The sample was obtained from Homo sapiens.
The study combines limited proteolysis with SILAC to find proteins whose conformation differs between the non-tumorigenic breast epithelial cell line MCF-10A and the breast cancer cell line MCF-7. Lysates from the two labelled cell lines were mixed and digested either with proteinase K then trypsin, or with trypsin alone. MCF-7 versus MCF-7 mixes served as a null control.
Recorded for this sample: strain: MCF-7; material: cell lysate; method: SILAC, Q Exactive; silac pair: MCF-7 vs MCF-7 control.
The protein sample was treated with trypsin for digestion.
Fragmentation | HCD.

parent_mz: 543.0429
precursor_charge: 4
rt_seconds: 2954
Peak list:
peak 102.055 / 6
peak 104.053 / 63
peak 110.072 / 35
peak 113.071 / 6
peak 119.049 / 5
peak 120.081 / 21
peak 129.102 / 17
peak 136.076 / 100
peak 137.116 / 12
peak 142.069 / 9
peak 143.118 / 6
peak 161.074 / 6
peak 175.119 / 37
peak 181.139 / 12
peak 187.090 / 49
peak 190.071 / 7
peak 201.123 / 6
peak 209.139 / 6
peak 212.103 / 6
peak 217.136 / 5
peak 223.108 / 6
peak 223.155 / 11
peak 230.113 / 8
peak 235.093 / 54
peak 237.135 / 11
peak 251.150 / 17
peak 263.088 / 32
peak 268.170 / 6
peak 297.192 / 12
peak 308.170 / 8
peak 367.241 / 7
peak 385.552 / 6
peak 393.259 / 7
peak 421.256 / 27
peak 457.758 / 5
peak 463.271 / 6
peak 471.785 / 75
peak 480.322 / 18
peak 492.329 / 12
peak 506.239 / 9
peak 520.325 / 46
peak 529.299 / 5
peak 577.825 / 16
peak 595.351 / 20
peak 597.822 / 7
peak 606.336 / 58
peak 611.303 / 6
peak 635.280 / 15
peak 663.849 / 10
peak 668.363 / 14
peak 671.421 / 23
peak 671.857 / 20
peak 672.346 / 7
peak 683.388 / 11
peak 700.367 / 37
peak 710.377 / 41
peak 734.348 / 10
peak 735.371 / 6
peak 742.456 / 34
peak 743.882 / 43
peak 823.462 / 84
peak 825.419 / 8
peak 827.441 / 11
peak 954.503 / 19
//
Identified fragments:
ion	m/z
Imm-M	104.053
Imm-H	110.072
Imm-Y	136.076
y1	175.119
int. VH-CO	209.139
a2	223.155
int. VH	237.135
b2	251.150
b3	308.170
y9(3+)	385.552
a4	393.259
b4	421.256
y7-NH3(2+)	463.271
y7(2+)	471.785
a5	492.329
b5	520.325
y8(2+)	529.299
y9(2+)	577.825
y10-NH3(2+)	597.822
y10(2+)	606.336
y11(2+)	671.857
b6	683.388
y12(2+)	700.367
y13-NH3(2+)	735.371
y13(2+)	743.882
y14(2+)	825.419
b8	827.441
Plausible peptides:
  HIGLVYSGMGPDYRVLVHR, 99%
Chemical formula: C98H153N29O25S
Precursor mass error: +5.1 ppm
Backbone bonds with an ion: 12 of 18
Protein match: Proteasome subunit alpha type-2 (PSMA2, P25787)
Stretches of unproven order: H1-I2, Y13-H18